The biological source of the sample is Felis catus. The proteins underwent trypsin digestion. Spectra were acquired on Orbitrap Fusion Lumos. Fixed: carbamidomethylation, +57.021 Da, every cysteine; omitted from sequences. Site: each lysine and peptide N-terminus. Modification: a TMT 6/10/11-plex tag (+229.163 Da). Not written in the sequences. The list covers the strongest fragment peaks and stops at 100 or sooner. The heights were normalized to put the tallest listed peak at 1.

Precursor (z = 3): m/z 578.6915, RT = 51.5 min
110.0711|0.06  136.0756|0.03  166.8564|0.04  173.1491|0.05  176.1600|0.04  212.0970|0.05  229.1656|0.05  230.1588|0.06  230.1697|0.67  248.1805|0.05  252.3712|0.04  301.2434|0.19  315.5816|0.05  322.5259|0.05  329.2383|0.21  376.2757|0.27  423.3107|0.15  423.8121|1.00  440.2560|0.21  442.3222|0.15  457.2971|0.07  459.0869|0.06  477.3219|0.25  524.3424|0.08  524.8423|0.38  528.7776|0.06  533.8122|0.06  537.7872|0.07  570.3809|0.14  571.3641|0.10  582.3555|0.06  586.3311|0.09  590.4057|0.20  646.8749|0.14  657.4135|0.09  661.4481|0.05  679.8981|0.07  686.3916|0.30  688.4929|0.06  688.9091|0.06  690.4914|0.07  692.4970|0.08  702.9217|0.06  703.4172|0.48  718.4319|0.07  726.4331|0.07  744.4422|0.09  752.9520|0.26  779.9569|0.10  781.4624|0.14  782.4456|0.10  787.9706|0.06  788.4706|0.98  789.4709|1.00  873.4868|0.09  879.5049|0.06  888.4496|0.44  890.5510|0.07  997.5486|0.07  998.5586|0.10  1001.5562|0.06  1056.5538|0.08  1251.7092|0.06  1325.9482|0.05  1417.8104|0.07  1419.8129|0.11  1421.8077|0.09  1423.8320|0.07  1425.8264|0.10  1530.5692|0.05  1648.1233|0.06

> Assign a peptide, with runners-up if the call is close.
1. VLEDSDLKK (confident)

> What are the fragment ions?
whole tag (230.1697), a1 (301.2434), b1 (329.2383), y1 (376.2757), y3++ (423.8121), b2 (442.3222), y5++ (524.8423), b3 (571.3641), y6++ (582.3555), y7++ (646.8749), b8++ (679.8981), b4 (686.3916), y8++ (703.4172), b6 (888.4496)

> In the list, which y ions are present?
y1, y3, y5, y6, y7 and y8.